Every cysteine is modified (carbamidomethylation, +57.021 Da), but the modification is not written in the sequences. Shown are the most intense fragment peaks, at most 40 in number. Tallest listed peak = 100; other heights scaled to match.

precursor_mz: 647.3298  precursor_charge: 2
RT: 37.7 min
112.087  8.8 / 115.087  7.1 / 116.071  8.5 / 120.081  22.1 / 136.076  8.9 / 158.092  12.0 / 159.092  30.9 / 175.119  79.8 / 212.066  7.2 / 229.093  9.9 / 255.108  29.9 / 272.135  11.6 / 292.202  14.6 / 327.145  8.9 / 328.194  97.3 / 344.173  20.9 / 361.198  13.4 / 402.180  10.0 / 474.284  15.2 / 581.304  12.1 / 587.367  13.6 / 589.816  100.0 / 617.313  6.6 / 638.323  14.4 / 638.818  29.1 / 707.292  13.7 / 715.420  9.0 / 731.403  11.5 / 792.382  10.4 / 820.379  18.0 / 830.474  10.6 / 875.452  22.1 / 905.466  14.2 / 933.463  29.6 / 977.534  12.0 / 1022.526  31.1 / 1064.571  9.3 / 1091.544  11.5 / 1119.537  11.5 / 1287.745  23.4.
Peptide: DRFCQLLWR
Chance of being right: 0.99
Modified residues: only the fixed ones
Formula: C58H88N18O14S
Calculated monoisotopic mass: 1292.6448 Da
Intensity explained: 72%
Protein match: Eukaryotic translation initiation factor 3 subunit B (EIF3B, P55884)
Position in protein: 697-705
Measured neutral mass: 1292.645 Da
Order not shown by the fragments: none
Ions assigned: imm. R-NH3 112.087, imm. F 120.081, y1-NH3+ 158.092, imm. W 159.092, y1+ 175.119, b2-NH3+ 255.108, b2+ 272.135, y2-NH3+ 344.173, y2+ 361.198, b3-NH3+ 402.180, y3+ 474.284, y8-NH3++ 581.304, y4+ 587.367, y8++ 589.816, precursor-H2O++ 638.323, precursor-NH3++ 638.818, b5+ 707.292, y5+ 715.420, a6+ 792.382, b6+ 820.379, y6+ 875.452, a7+ 905.466, b7+ 933.463, y7+ 1022.526, a8+ 1091.544, b8+ 1119.537

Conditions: Organism: Homo sapiens. Sample details: run type: fraction series; strain: HCCLM3; material: cells; health: hepatocellular carcinoma; method: Q Exactive, data-dependent LC-MS/MS. Ion dissociation was performed by HCD.